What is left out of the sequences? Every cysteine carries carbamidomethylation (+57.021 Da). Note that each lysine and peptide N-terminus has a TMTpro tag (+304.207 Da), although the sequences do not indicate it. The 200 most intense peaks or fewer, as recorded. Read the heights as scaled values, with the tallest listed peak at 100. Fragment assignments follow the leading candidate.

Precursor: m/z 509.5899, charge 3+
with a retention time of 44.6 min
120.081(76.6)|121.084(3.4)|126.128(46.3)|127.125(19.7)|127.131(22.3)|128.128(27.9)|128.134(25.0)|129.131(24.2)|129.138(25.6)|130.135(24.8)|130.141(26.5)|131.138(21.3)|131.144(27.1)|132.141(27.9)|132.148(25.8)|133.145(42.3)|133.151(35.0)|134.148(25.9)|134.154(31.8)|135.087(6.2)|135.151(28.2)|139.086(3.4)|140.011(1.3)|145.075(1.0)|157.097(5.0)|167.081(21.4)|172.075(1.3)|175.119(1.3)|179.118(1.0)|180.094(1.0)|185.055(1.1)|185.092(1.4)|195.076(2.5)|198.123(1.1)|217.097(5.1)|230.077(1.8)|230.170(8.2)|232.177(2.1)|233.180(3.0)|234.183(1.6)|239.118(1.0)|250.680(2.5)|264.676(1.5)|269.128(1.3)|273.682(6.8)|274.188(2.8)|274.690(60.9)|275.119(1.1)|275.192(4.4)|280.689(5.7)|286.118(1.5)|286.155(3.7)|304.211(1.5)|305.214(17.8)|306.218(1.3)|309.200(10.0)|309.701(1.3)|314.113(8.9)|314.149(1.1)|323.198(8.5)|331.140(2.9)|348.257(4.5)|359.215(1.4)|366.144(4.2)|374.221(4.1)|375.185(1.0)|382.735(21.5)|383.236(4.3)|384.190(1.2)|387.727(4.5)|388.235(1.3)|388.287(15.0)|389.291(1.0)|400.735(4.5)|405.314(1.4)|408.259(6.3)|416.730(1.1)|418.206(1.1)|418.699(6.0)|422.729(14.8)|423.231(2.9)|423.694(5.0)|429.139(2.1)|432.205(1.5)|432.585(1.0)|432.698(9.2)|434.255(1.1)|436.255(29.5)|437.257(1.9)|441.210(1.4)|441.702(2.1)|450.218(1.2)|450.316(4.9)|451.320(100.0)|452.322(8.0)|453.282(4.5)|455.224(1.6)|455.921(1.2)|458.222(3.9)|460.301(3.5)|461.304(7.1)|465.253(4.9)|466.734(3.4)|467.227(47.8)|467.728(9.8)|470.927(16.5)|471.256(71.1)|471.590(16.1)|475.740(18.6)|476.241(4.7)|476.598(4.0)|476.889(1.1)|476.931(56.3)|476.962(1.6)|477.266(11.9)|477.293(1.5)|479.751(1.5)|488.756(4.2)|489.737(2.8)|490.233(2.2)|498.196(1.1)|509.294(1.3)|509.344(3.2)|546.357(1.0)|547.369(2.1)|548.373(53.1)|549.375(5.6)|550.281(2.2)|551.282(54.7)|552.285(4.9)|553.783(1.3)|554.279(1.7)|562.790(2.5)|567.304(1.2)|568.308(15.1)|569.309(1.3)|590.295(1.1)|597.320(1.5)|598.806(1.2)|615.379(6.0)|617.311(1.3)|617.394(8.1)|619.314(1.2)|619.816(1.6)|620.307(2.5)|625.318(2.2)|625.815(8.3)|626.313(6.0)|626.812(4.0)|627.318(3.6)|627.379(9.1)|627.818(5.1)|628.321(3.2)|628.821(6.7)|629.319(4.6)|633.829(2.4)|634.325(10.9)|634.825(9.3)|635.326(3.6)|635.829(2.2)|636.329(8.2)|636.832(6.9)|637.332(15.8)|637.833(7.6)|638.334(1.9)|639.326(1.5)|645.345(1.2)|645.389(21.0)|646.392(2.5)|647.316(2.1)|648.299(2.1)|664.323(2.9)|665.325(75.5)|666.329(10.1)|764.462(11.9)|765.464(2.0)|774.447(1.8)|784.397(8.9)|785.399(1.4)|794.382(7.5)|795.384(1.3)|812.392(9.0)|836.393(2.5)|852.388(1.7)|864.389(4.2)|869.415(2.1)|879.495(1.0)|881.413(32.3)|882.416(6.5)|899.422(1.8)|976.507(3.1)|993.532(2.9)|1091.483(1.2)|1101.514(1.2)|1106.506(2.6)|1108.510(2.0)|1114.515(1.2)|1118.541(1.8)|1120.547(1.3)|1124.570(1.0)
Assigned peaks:
451.320 → y1 +K
548.373 → y2 +P
274.690 → y2++
436.255 → b1 +M
551.282 → b2 +D
665.325 → b3 +N
812.392 → b4 +F
617.394 → y3-H3PO4
309.200 → y3-H3PO4++
764.462 → y4-H3PO4
382.735 → y4-H3PO4++
993.532 → y6-H3PO4
647.316 → b3-H2O
648.299 → b3-NH3
794.382 → b4-H2O
881.413 → b5-H3PO4
408.259 → a1
637.332 → a3
784.397 → a4
476.931 → prec-H3PO4+++
230.077 → int. DN
120.081 → F immonium
305.214 → cleaved tag
126.128 → reporter
127.125 → reporter
127.131 → reporter
128.128 → reporter
128.134 → reporter
129.131 → reporter
129.138 → reporter
130.135 → reporter
130.141 → reporter
131.138 → reporter
131.144 → reporter
132.141 → reporter
132.148 → reporter
133.145 → reporter
133.151 → reporter
134.148 → reporter
134.154 → reporter
135.151 → reporter
121.084 → F immonium 13C
275.192 → y2++ 13C
306.218 → cleaved tag 13C
309.701 → y3-H3PO4++ 13C
383.236 → y4-H3PO4++ 13C
437.257 → b1 13C
452.322 → y1 13C
477.266 → prec-H3PO4+++ 13C
549.375 → y2 13C
552.285 → b2 13C
638.334 → a3 13C
666.329 → b3 13C
765.464 → y4-H3PO4 13C
785.399 → a4 13C
795.384 → b4-H2O 13C
882.416 → b5-H3PO4 13C
Candidates:
1. MDNFS(ph)PK 0.99
Modifications: phosphorylation on S5; Formula: C52[13C]14H106N11[15N]4O21PS; Error: -1.2 ppm; Matched intensity: 65%; Observed mass: 1525.748 Da

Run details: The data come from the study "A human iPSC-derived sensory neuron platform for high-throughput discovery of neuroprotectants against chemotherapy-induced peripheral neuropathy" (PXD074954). Taxonomy: Homo sapiens. Sample conditions: run type: fraction series; extract: Fe-NTA phosphopeptide enrichment; fraction: 13. For digestion, trypsin was used. Spectra were acquired by HCD fragmentation; the instrument was Orbitrap Ascend.